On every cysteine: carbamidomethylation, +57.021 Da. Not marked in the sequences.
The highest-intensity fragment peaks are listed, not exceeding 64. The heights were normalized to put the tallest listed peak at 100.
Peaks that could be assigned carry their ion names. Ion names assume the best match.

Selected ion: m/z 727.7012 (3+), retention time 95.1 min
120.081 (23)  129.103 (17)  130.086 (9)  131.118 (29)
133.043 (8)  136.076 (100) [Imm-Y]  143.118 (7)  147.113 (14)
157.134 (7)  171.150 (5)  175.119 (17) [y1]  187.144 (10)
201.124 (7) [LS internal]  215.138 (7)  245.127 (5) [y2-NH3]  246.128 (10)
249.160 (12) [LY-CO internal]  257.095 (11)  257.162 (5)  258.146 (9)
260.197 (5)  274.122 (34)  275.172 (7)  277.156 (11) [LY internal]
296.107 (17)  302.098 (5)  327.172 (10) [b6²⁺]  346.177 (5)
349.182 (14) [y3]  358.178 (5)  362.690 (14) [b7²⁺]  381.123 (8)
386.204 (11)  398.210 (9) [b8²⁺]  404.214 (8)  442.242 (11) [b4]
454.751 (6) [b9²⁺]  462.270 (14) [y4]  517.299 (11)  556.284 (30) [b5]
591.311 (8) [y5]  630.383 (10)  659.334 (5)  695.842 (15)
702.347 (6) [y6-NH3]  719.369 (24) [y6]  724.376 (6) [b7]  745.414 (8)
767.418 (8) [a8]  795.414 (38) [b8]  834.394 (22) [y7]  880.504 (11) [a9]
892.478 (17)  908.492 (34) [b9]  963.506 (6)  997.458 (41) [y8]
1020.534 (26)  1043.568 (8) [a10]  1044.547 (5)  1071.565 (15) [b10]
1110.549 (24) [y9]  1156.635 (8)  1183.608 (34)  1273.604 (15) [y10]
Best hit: RIGDNPAALYLYDQELSSR
Estimated probability: 99%
Chemical formula: C95H149N27O32 | Calculated mass: 2180.0862 Da | Mass error: -2.0 ppm | Share of listed intensity explained: 55% | Cleavages seen: 14 of 18 | Measured neutral mass: 2180.082 Da | Residues whose order the peaks leave open: R1-D4

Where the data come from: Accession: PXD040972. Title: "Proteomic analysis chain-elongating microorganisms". Experimental condition: organism: Clostridium kluyveri-dominated enrichment culture; material: cell pellet; medium: mineral medium. Protease used: trypsin. The instrument in this experiment was Q Exactive; ions were fragmented by HCD.